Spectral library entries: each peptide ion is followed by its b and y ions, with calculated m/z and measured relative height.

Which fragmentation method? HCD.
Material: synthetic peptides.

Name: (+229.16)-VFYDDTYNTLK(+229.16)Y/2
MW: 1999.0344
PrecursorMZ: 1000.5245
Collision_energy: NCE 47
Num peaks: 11
329.239 100 b1
476.307 40 b2
539.339 17 y2
639.370 8 b3
652.423 5 y3
754.397 18 b4
867.514 2 y5
869.424 32 b5
970.472 7 b6
1133.535 2 b7
1247.578 3 b8

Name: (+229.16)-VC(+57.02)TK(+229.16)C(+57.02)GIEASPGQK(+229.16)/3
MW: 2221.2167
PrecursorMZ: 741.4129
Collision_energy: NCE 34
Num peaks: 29
329.239 31 b1
329.708 22 y4(2+)
373.224 5 y5(2+)
376.276 36 y1
474.291 10 b4(2+)
489.269 9 b2
504.334 8 y2
554.306 10 b5(2+)
561.356 19 y3
582.817 21 b6(2+)
590.317 5 b3
639.359 27 b7(2+)
658.409 100 y4
703.880 50 b8(2+)
739.399 41 b9(2+)
745.441 35 y5
782.915 37 b10(2+)
816.478 24 y6
816.961 3 y11(2+)
859.952 2 b12(2+)
867.485 3 y12(2+)
923.981 3 b13(2+)
945.520 13 y7
947.500 11 y13(2+)
1058.604 2 y8
1115.626 4 y9
1277.711 2 b7
1406.754 2 b8
1564.823 2 b10

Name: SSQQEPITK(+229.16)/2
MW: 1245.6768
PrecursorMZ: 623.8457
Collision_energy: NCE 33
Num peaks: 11
175.071 1 b2
303.130 5 b3
344.234 8 y4(2+)
376.276 10 y1
431.188 9 b4
477.323 19 y2
560.231 13 b5
590.407 4 y3
687.460 100 y4
816.503 16 y5
944.561 5 y6

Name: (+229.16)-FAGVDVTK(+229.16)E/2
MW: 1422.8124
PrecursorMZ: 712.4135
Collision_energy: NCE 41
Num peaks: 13
377.239 43 b1
448.276 24 b2
505.297 48 b3
604.366 21 b4
606.366 37 y3
638.887 7 b8(2+)
705.434 43 y4
719.393 100 b5
818.461 25 b6
820.461 28 y5
919.530 22 y6
976.551 20 y7
1047.588 32 y8

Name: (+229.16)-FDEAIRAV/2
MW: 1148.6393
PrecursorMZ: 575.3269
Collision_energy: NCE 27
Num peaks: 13
118.086 3 y1
189.123 13 y2
345.224 4 y3
377.239 14 b1
481.269 100 b6(2+)
492.266 78 b2
516.787 28 b7(2+)
529.346 32 y5
621.308 35 b3
658.388 72 y6
692.345 28 b4
773.415 16 y7
805.429 14 b5

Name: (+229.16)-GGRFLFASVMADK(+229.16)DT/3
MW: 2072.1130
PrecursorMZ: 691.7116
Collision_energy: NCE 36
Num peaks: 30
120.066 3 y1
250.661 23 b3(2+)
287.192 3 b1
324.195 9 b4(2+)
380.737 10 b5(2+)
454.271 19 b6(2+)
455.231 4 y6(2+)
489.790 26 b7(2+)
500.314 4 b3
533.306 87 b8(2+)
582.840 65 b9(2+)
592.350 77 y3
647.383 4 b4
648.360 49 b10(2+)
683.879 23 b11(2+)
707.377 48 y4
741.392 100 b12(2+)
778.414 75 y5
907.535 9 b6
909.455 71 y6
978.572 9 b7
1008.523 12 y7
1065.604 13 b8
1095.555 17 y8
1164.673 13 b9
1166.592 10 y9
1295.713 4 b10
1313.661 6 y10
1366.750 3 b11
1481.777 7 b12

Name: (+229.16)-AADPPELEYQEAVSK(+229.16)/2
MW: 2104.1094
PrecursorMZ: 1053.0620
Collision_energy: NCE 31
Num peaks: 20
301.207 3 b1
372.244 4 b2
376.276 3 y1
463.308 5 y2
487.271 82 b3
562.376 2 y3
584.324 1 b4
633.413 3 y4
762.456 2 y5
809.930 11 y12(2+)
810.419 7 b6
890.514 2 y6
923.504 1 b7
1052.546 40 b8
1053.578 100 y7
1182.620 2 y8
1295.704 2 y9
1472.711 1 b11
1521.800 2 y11
1618.853 32 y12

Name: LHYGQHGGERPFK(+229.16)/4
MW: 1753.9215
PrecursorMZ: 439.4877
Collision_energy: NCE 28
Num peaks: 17
251.150 28 b2
310.702 1 y3(2+)
368.680 2 b6(2+)
376.276 8 y1
386.219 23 y8(3+)
388.753 2 y4(2+)
397.191 1 b7(2+)
414.214 3 b3
447.912 14 y10(3+)
481.785 10 y6(2+)
502.267 100 y11(3+)
510.295 60 y7(2+)
547.953 29 y12(3+)
578.825 18 y8(2+)
599.294 4 b5
671.365 9 y10(2+)
752.897 4 y11(2+)

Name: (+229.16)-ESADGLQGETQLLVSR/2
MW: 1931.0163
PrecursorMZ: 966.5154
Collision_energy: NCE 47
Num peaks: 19
175.119 91 y1
262.151 30 y2
359.213 100 b1
361.219 18 y3
446.245 56 b2
474.303 14 y4
517.282 24 b3
587.388 8 y5
632.309 79 b4
689.330 82 b5
715.446 4 y6
802.414 35 b6
816.494 7 y7
930.473 15 b7
987.494 7 b8
1116.537 6 b9
1130.616 2 y10
1217.585 1 b10
1300.722 6 y12

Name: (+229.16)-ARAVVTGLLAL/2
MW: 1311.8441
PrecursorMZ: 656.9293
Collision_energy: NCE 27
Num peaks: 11
132.102 2 y1
203.139 9 y2
316.223 3 y3
442.779 2 b7(2+)
499.321 20 b8(2+)
555.863 81 b9(2+)
591.382 100 b10(2+)
726.482 2 b5
884.552 1 b7
997.636 7 b8
1110.720 6 b9

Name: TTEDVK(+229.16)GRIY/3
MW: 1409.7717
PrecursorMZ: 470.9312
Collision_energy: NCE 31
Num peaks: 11
182.081 4 y1
203.103 9 b2
295.165 1 y2
433.276 11 y5(2+)
482.811 29 y6(2+)
508.288 9 y4
540.324 43 y7(2+)
558.814 2 b8(2+)
604.845 100 y8(2+)
615.356 1 b9(2+)
655.369 33 y9(2+)

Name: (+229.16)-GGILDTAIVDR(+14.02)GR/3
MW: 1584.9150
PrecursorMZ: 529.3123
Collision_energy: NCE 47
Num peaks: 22
175.119 29 y1
201.632 49 y3(2+)
232.140 23 y2
259.146 3 y4(2+)
287.192 10 b1
308.680 3 y5(2+)
344.213 54 b2
365.222 4 y6(2+)
400.741 5 y7(2+)
402.257 12 y3
451.264 24 y8(2+)
457.297 100 b3
508.778 2 y9(2+)
517.284 2 y4
565.320 3 y10(2+)
570.381 27 b4
616.353 2 y5
685.408 64 b5
729.437 2 y6
786.456 13 b6
857.493 8 b7
901.521 1 y8